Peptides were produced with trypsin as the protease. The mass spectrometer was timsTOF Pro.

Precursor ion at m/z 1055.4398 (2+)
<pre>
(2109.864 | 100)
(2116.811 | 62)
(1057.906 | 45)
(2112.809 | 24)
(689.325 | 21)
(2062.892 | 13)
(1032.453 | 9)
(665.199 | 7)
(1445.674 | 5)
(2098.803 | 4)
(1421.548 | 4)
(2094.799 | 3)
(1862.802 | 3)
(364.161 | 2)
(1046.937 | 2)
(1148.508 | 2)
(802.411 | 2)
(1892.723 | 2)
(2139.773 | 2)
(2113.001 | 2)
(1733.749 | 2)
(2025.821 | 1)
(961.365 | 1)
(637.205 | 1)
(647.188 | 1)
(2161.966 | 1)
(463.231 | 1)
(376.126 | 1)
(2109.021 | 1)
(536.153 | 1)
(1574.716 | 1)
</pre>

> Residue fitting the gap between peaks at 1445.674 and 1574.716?
The spacing comes out at 129.042. That corresponds to glutamate (E), residue mass 129.043.

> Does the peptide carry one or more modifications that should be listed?
Yes, carbamidomethylation on C2, carbamidomethylation on C5, carbamidomethylation on C10 and carbamidomethylation on C18.

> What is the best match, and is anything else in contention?
SC[+57.0215]GAC[+57.0215]EPSLC[+57.0215]DALPEVGC[+57.0215]K
Conf.: almost certain, 99%

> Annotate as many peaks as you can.
2109.86,parent
689.33,y6
665.20,b6
1445.67,y13
1421.55,b13
1862.80,y17
364.16,y3
1046.94,parent-NH3++
1148.51,y10
802.41,y7
637.21,a6
647.19,b6-H2O
463.23,y4
376.13,b4
536.15,b5
1574.72,y14

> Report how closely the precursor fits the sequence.
Taking 1055.4390 as the calculated m/z, the error equals +0.7 ppm.

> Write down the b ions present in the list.
b4, b5, b6 and b13.

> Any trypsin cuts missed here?
None.

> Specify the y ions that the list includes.
y3, y4, y6, y7, y10, y13, y14 and y17.